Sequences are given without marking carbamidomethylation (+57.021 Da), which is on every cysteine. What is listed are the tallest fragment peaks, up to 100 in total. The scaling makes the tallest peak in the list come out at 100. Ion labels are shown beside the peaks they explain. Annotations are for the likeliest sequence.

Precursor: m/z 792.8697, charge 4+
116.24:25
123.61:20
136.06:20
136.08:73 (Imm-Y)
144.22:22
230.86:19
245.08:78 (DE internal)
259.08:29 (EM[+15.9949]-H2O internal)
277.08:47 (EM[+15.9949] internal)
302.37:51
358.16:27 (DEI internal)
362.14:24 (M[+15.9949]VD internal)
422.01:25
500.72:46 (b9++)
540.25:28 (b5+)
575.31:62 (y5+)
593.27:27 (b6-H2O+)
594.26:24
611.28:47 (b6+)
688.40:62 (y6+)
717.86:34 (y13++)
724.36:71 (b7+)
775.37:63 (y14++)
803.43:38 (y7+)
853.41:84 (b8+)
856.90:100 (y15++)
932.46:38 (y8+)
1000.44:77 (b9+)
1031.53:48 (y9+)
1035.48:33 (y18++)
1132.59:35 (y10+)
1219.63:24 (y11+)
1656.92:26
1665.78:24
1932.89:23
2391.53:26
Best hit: SDLHSALEM[+15.9949]VDEIYDTNSTVEDIGNKEK 99%
Calculated mass: 3167.4452 Da
Precursor error: +1.4 ppm
Explained intensity: 80%
Observed mass: 3167.450 Da

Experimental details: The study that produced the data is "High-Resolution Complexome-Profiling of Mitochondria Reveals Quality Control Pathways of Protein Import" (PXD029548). Taxon: Saccharomyces cerevisiae. Digestion: trypsin. The experiment used Orbitrap Exploris 480 as its mass spectrometer.